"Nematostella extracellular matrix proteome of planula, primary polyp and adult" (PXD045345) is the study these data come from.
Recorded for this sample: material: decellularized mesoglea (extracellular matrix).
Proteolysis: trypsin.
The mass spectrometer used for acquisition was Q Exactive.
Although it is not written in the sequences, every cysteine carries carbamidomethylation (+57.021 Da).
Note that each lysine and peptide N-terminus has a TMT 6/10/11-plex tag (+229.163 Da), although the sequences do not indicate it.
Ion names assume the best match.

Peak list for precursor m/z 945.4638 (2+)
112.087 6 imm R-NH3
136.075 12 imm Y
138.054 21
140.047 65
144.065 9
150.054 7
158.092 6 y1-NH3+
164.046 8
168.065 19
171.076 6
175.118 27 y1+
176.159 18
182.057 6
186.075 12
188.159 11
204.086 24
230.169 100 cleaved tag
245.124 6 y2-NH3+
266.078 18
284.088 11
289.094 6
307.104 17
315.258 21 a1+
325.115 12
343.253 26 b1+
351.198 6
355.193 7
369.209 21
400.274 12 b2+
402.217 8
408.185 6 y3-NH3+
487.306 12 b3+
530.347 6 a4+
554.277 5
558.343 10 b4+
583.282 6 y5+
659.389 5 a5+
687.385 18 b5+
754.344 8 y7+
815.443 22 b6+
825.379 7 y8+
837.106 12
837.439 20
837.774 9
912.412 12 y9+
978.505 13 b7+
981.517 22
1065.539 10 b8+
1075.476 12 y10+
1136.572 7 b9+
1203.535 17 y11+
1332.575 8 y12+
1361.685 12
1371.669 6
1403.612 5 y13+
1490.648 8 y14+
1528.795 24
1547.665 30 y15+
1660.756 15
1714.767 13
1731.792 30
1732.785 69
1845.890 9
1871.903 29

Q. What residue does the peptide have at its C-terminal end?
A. The residue is arginine (R).

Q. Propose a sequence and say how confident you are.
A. LGSAEQYSAGNGTYSR [0.99]

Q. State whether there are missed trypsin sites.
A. There are none.